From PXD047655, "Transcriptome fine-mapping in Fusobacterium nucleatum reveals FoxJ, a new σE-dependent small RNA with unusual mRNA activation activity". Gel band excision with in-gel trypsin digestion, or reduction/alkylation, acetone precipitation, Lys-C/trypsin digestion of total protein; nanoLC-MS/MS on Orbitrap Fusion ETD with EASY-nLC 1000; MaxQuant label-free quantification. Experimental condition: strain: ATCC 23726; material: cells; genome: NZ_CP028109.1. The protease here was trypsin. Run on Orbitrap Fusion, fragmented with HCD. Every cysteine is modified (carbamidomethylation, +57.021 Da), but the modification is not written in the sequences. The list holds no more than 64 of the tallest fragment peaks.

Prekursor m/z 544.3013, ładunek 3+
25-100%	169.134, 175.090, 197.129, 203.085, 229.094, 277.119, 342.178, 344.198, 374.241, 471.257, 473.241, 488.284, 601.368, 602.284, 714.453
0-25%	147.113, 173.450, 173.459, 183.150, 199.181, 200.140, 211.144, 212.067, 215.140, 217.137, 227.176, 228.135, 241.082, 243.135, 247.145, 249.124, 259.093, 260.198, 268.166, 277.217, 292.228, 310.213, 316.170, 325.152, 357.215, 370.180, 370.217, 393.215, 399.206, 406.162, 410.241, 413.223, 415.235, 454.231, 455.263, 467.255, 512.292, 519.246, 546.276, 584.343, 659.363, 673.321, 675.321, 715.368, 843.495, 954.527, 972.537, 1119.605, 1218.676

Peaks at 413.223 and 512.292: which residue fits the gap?
The gap equals 99.069 and corresponds to valine (V), which has a residue mass of 99.068.

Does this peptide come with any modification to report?
No reportable modification.

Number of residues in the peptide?
A total of 14 residues.

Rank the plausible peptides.
AMLPVFEEIINNLK (confidence 0.99)

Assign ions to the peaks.
* 147.113 = y1
* 260.198 = y2
* 374.241 = y3
* 488.284 = y4
* 601.368 = y5
* 714.453 = y6
* 843.495 = y7
* 972.537 = y8
* 1119.605 = y9
* 1218.676 = y10
* 203.085 = b2
* 316.170 = b3
* 413.223 = b4
* 512.292 = b5
* 659.363 = b6
* 357.215 = y3-NH3
* 471.257 = y4-NH3
* 584.343 = y5-NH3
* 954.527 = y8-H2O
* 175.090 = a2
* 169.134 = PV-CO internal
* 183.150 = LP-CO internal
* 197.129 = PV internal
* 199.181 = II-CO internal
* 200.140 = IN-CO internal
* 211.144 = LP internal
* 215.140 = EI-CO internal
* 227.176 = II internal
* 228.135 = IN internal
* 229.094 = NN internal
* 241.082 = EE-H2O internal
* 243.135 = EI internal
* 247.145 = VF internal
* 249.124 = FE-CO internal
* 259.093 = EE internal
* 277.119 = FE internal
* 310.213 = LPV internal
* 342.178 = INN internal
* 344.198 = PVF internal
* 406.162 = FEE internal
* 455.263 = IINN internal
* 473.241 = PVFE internal
* 519.246 = FEEI internal
* 602.284 = PVFEE internal
* 715.368 = PVFEEI internal

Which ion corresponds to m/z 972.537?
The ion y8 gives the peak at m/z 972.537; it corresponds to the last 8 residues (EEIINNLK), charge 1+.

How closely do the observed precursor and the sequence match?
Compared with the calculated m/z (544.3006), the error amounts to +1.3 ppm.

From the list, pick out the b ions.
b2, b3, b4, b5 and b6.

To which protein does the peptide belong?
Lipid-A-disaccharide synthase (lpxB, D5RAK6), residues 190 to 203.